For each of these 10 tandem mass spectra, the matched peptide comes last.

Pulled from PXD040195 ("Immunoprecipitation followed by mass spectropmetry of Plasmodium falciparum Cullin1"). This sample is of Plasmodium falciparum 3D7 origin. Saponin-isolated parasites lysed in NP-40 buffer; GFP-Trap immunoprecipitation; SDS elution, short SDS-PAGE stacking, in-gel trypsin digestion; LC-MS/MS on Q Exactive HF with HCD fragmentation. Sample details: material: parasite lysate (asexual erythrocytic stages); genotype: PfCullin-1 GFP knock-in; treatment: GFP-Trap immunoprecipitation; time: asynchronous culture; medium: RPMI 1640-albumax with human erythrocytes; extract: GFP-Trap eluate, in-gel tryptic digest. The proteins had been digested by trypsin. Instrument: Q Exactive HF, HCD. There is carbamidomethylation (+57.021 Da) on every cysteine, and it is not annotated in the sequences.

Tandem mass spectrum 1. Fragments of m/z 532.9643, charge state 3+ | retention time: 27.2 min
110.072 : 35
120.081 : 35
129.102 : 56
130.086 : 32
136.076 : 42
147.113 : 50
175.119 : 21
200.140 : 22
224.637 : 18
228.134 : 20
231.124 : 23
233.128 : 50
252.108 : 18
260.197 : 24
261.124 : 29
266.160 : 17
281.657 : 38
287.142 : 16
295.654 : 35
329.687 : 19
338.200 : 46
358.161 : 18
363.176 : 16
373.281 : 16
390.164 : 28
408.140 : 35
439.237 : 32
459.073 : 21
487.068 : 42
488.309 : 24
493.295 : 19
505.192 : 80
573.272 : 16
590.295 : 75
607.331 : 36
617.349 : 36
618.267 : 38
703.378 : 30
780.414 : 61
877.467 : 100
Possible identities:
1. KHNLNLPYEDLLK (confidence 0.99)
Mods: none
Elemental formula: C73H117N19O21
Calculated monoisotopic mass: 1595.8671 Da
Cleavages seen: 9 of 12
Peak annotations: 147.113: y(1), 260.197: y(2), 373.281: y(3), 488.309: y(4), 617.349: y(5), 780.414: y(6), 877.467: y(7), 439.237: y(7)^2, 266.160: b(2), 607.331: b(5), 129.102: y(1)-18, 130.086: y(1)-17, 363.176: b(3)-17, 295.654: b(5)-17^2, 200.140: int NL-28, 228.134: int NL, 233.128: int PY-28, 252.108: int HN, 261.124: int PY, 358.161: int EDL, 390.164: int PYE, 408.140: int YED, 505.192: int PYED, 110.072: H immonium, 136.076: Y immonium

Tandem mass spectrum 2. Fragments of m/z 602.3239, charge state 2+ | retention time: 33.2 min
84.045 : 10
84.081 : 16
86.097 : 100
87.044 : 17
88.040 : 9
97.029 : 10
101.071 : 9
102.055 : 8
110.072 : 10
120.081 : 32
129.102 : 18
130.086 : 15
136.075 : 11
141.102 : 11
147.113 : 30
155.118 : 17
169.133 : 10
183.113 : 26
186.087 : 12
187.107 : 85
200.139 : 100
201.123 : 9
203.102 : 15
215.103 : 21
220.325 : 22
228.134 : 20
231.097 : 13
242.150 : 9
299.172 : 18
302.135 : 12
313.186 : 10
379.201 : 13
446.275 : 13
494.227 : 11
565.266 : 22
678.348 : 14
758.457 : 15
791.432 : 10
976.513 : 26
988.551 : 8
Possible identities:
1. NIGQLIADTMK (confidence 0.99)
Mods: none
Elemental formula: C51H90N14O17S
Calculated monoisotopic mass: 1202.6329 Da
Cleavages seen: 7 of 10
Peak annotations: 147.113: y(1), 379.201: y(3), 494.227: y(4), 565.266: y(5), 678.348: y(6), 791.432: y(7), 976.513: y(9), 228.134: b(2), 129.102: y(1)-18, 130.086: y(1)-17, 200.139: a(2), 186.087: int GQ, 242.150: int QL, 299.172: int IGQ, 84.045: Q-17 immonium, 84.081: K-17 immonium, 86.097: L/I immonium, 88.040: D immonium, 101.071: Q immonium

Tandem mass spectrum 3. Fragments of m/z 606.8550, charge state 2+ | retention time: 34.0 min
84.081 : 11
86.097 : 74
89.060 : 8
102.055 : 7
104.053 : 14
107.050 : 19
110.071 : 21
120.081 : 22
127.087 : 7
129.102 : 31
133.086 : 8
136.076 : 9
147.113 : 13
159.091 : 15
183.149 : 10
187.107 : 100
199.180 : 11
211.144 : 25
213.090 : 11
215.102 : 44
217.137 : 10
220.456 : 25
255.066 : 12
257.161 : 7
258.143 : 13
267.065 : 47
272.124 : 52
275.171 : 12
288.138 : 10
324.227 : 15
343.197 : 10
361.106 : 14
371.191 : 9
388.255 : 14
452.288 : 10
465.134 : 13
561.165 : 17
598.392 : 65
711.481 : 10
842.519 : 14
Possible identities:
1. DVGVMIPLIQK (confidence 0.99)
Mods: none
Elemental formula: C55H97N13O15S
Calculated monoisotopic mass: 1211.6948 Da
Cleavages seen: 8 of 10
Peak annotations: 147.113: y(1), 275.171: y(2), 388.255: y(3), 598.392: y(5), 711.481: y(6), 842.519: y(7), 215.102: b(2), 272.124: b(3), 371.191: b(4), 129.102: y(1)-18, 257.161: y(2)-18, 258.143: y(2)-17, 187.107: a(2), 343.197: a(4), 183.149: int IP-28, 211.144: int IP, 288.138: int GVM, 324.227: int IPL, 452.288: int PLIQ, 84.081: K-17 immonium, 86.097: L/I immonium, 104.053: M immonium

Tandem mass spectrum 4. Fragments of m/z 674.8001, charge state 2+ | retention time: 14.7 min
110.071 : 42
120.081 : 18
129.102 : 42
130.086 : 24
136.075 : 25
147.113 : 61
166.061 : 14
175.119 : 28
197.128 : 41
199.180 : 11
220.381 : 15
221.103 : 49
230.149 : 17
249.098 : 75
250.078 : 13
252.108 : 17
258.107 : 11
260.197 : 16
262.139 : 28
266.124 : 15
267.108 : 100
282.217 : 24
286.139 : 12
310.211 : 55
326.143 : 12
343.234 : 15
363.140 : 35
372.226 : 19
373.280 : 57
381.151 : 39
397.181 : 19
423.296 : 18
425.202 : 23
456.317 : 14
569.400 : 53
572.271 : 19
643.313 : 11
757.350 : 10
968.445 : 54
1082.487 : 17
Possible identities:
1. EHNPNNAFYDK (confidence 0.99)
Mods: none
Elemental formula: C59H81N17O20
Calculated monoisotopic mass: 1347.5844 Da
Cleavages seen: 8 of 10
Peak annotations: 147.113: y(1), 262.139: y(2), 425.202: y(3), 572.271: y(4), 643.313: y(5), 757.350: y(6), 968.445: y(8), 1082.487: y(9), 267.108: b(2), 381.151: b(3), 129.102: y(1)-18, 130.086: y(1)-17, 249.098: b(2)-18, 363.140: b(3)-18, 252.108: int HN, 326.143: int NPN, 397.181: int PNNA, 110.071: H immonium, 120.081: F immonium, 136.075: Y immonium

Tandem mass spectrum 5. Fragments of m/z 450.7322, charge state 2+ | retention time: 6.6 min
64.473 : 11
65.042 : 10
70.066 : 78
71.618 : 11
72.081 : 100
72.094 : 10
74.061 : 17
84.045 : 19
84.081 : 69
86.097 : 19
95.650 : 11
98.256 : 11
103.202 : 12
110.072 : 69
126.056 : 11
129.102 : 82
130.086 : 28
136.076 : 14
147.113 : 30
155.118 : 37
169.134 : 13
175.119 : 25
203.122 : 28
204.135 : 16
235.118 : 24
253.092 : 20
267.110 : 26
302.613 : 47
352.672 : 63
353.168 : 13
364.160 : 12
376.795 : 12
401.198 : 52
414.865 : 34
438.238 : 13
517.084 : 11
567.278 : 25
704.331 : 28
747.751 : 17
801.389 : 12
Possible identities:
1. VPHEYAGK (confidence 0.99)
Mods: none
Elemental formula: C41H61N11O12
Calculated monoisotopic mass: 899.4501 Da
Cleavages seen: 6 of 7
Peak annotations: 147.113: y(1), 204.135: y(2), 438.238: y(4), 567.278: y(5), 704.331: y(6), 352.672: y(6)^2, 801.389: y(7), 401.198: y(7)^2, 129.102: y(1)-18, 130.086: y(1)-17, 169.134: a(2), 235.118: int PH, 267.110: int HE, 364.160: int PHE, 70.066: P immonium, 72.081: V immonium, 84.045: E-18 immonium, 84.081: K-17 immonium, 110.072: H immonium, 136.076: Y immonium

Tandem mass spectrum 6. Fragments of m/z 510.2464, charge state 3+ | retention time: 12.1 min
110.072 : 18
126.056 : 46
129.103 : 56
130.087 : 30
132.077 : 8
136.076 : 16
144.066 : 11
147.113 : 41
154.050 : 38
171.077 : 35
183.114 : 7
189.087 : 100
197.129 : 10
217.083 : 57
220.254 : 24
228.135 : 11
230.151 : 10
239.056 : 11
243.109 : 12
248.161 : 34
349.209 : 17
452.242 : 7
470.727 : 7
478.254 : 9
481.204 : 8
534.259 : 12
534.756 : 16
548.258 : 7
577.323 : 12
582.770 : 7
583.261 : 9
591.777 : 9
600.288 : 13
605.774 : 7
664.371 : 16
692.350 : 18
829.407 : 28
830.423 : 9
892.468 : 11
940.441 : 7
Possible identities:
1. SELNQQHDVETTK (confidence 0.99)
Mods: none
Elemental formula: C62H101N19O26
Calculated monoisotopic mass: 1527.7165 Da
Cleavages seen: 9 of 12
Peak annotations: 147.113: y(1), 248.161: y(2), 349.209: y(3), 478.254: y(4), 577.323: y(5), 692.350: y(6), 829.407: y(7), 600.288: y(10)^2, 217.083: b(2), 129.103: y(1)-18, 130.087: y(1)-17, 230.151: y(2)-18, 940.441: y(8)-17, 470.727: y(8)-17^2, 534.259: y(9)-18^2, 534.756: y(9)-17^2, 591.777: y(10)-17^2, 189.087: a(2), 228.135: int LN, 243.109: int NQ, 481.204: int HDVE, 110.072: H immonium

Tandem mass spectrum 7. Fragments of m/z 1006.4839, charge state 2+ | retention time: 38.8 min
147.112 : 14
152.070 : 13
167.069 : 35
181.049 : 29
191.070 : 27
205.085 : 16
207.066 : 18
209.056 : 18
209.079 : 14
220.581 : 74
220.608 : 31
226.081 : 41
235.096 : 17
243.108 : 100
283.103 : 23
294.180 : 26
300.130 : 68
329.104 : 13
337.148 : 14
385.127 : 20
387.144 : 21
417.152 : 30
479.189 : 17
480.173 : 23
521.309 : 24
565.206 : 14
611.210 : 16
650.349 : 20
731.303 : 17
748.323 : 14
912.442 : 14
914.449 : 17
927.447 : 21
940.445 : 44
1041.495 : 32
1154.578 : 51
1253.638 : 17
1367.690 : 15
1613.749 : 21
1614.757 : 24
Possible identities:
1. NQGVDMNVLNNYENLFK (confidence 0.99)
Mods: none
Elemental formula: C87H134N24O29S
Calculated monoisotopic mass: 2010.9469 Da
Cleavages seen: 12 of 16
Peak annotations: 147.112: y(1), 294.180: y(2), 521.309: y(4), 650.349: y(5), 927.447: y(7), 1041.495: y(8), 1154.578: y(9), 1253.638: y(10), 1367.690: y(11), 1613.749: y(13), 243.108: b(2), 300.130: b(3), 940.445: y(16)-18^2, 226.081: b(2)-17, 283.103: b(3)-17, 1614.757: y(13)+i

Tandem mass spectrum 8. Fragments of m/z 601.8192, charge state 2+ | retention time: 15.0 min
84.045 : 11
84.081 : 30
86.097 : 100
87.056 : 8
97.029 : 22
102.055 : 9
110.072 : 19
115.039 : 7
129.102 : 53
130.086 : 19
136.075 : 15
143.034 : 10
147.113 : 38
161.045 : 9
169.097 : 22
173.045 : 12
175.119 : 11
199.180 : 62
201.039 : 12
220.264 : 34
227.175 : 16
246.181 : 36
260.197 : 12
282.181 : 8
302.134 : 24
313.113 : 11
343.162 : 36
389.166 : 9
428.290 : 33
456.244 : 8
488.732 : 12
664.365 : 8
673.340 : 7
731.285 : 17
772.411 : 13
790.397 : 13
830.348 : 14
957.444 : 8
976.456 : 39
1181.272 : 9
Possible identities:
1. LLGEGDKEDVK (confidence 0.90)
Mods: none
Elemental formula: C51H87N13O20
Calculated monoisotopic mass: 1201.6190 Da
Cleavages seen: 4 of 10
Peak annotations: 147.113: y(1), 246.181: y(2), 790.397: y(7), 976.456: y(9), 488.732: y(9)^2, 227.175: b(2), 957.444: b(9), 129.102: y(1)-18, 130.086: y(1)-17, 199.180: a(2), 84.045: E-18 immonium, 84.081: K-17 immonium, 86.097: L/I immonium, 102.055: E immonium

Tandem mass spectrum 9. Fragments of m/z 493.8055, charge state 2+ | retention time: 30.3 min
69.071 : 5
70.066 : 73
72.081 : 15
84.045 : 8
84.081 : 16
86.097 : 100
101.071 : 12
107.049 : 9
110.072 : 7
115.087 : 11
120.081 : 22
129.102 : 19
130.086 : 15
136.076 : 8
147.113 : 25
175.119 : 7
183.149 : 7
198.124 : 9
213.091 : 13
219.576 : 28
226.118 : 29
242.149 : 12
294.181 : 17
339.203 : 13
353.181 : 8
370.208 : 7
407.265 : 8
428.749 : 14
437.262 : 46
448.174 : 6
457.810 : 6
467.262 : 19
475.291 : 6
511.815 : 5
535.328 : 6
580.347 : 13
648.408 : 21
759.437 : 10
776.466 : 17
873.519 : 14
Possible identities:
1. IPQLQIFK (confidence 0.99)
Mods: none
Elemental formula: C48H79N11O11
Calculated monoisotopic mass: 985.5961 Da
Cleavages seen: 7 of 7
Peak annotations: 147.113: y(1), 294.181: y(2), 407.265: y(3), 535.328: y(4), 648.408: y(5), 776.466: y(6), 873.519: y(7), 437.262: y(7)^2, 339.203: b(3), 580.347: b(5), 129.102: y(1)-18, 130.086: y(1)-17, 759.437: y(6)-17, 428.749: y(7)-17^2, 183.149: a(2), 198.124: int PQ-28, 226.118: int PQ, 242.149: int QL, 370.208: int QLQ, 467.262: int PQLQ, 70.066: P immonium, 84.045: Q-17 immonium, 84.081: K-17 immonium, 86.097: L/I immonium, 101.071: Q immonium, 120.081: F immonium

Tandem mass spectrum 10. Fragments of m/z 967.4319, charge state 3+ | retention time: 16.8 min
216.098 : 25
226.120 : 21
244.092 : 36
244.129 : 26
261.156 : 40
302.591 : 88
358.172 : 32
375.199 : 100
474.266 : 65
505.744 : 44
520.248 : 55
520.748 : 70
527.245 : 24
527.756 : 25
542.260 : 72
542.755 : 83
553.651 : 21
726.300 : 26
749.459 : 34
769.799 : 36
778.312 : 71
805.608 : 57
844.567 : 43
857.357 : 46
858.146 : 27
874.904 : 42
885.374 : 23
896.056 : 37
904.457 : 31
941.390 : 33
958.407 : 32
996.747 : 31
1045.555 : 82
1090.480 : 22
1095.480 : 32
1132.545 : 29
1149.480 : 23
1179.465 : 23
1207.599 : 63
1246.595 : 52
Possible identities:
1. NEDNKDLEHGSSNDVNNNTDTLVNNK (confidence 0.90)
Mods: none
Elemental formula: C114H182N38O51
Calculated monoisotopic mass: 2899.2816 Da
Cleavages seen: 11 of 25
Peak annotations: 261.156: y(2), 375.199: y(3), 474.266: y(4), 904.457: y(8), 1132.545: y(10), 1246.595: y(11), 874.904: y(16)^2, 244.092: b(2), 958.407: b(8), 1095.480: b(9), 778.312: b(14)^2, 244.129: y(2)-17, 358.172: y(3)-17, 941.390: b(8)-17, 769.799: b(14)-17^2, 216.098: a(2)